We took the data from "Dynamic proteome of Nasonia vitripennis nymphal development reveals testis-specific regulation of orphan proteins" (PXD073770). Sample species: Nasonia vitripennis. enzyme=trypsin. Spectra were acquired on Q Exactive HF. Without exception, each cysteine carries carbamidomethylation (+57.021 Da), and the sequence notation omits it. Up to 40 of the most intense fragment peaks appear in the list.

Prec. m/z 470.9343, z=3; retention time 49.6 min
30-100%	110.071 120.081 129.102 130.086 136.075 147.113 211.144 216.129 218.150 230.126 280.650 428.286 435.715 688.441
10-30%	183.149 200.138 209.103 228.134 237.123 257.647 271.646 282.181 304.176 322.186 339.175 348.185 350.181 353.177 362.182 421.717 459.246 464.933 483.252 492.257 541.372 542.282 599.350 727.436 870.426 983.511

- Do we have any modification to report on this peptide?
  Modifications to report: none.

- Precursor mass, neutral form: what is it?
  1409.781 Da [(m/z − 1.00728) × 3].

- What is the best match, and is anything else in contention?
  HALHTYFLPLAK (near certain, 99%)

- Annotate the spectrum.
  147.113 y1 | 218.150 y2 | 428.286 y4 | 541.372 y5 | 688.441 y6 | 209.103 b2 | 322.186 b3 | 459.246 b4 | 230.126 b4(2+) | 280.650 b5(2+) | 362.182 b6(2+) | 870.426 b7 | 435.715 b7(2+) | 983.511 b8 | 492.257 b8(2+) | 129.102 y1-18 | 130.086 y1-17 | 200.138 y2-18 | 304.176 b3-18 | 542.282 b5-18 | 271.646 b5-18(2+) | 353.177 b6-18(2+) | 483.252 b8-18(2+) | 464.933 prec-18(3+) | 183.149 int(LP-28) | 211.144 int(LP) | 282.181 int(PLA) | 110.071 imm H | 120.081 imm F | 136.075 imm Y

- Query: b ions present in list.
  b2, b3, b4, b5, b6, b7 and b8.

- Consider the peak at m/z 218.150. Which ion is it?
  m/z 218.150, ion y2, the last 2 residues (AK), charge 1+.